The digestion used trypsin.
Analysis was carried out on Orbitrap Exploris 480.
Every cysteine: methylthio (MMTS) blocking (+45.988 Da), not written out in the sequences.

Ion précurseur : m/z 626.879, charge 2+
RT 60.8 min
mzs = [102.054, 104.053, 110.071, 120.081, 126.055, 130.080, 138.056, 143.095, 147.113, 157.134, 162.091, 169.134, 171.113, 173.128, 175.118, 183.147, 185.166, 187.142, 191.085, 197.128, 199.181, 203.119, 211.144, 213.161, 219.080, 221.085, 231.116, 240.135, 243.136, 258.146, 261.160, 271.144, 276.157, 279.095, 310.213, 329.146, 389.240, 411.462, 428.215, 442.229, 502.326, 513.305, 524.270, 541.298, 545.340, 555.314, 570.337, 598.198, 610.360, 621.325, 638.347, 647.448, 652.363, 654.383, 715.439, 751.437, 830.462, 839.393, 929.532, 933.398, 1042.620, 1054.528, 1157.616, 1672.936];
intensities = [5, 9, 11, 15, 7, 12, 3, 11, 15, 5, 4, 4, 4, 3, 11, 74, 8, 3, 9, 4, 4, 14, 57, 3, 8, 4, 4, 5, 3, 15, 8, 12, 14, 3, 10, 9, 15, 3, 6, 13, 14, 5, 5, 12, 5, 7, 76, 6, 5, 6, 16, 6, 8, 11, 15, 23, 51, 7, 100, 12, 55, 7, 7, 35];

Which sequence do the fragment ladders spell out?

The precursor appears at m/z 626.879 with charge 2+; its neutral mass is 1251.743 Da.

y series, C-terminal residue first, counted from water plus a proton (19.018):
y1 147.113: +128.095 = K
y2 276.157: +129.044 = E
y3 389.240: +113.083 = L/I
y4 502.326: +113.086 = L/I
y6 715.439: +213.113 = possibly G + R, or N + V
y7 830.462: +115.023 = D
y8 929.532: +99.070 = V
y9 1042.620: +113.088 = L/I
Remaining mass between the last y ion and MH+: 210.13 = possibly L/I + P

b ladder, starting at 1.007 for a proton, read from the N-terminus:
b2 211.144: +210.137 = possibly L/I + P
b(n) 652.363: +441.219 = residues left unassigned
b(n) 751.437: +99.074 = V

Joining the ladders at b 652.363 and y 715.439: 114.04 = N

That gives [210.137 Da]LVDNVLLEK; these steps do not settle the rest. Each L may be isoleucine.

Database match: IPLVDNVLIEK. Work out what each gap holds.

Gap 210.137 -> IP (210.137)
Whole peptide: calculated 1251.744 Da, measured 1251.743.

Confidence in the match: almost certain
What each peak is:
m/z 147.113: y1
m/z 276.157: y2
m/z 389.240: y3
m/z 502.326: y4
m/z 715.439: y6
m/z 830.462: y7
m/z 929.532: y8
m/z 1042.620: y9
m/z 570.337: y10 2+
m/z 211.144: b2
m/z 652.363: b6
m/z 751.437: b7
m/z 258.146: y2-H2O
m/z 513.305: y9-NH3 2+
m/z 183.147: a2
m/z 185.166: internal-LV-CO
m/z 213.161: internal-LV
m/z 243.136: internal-IE
m/z 310.213: internal-PLV
m/z 329.146: internal-VDN
m/z 428.215: internal-VDNV
m/z 442.229: internal-LVDN
m/z 102.054: imm(E)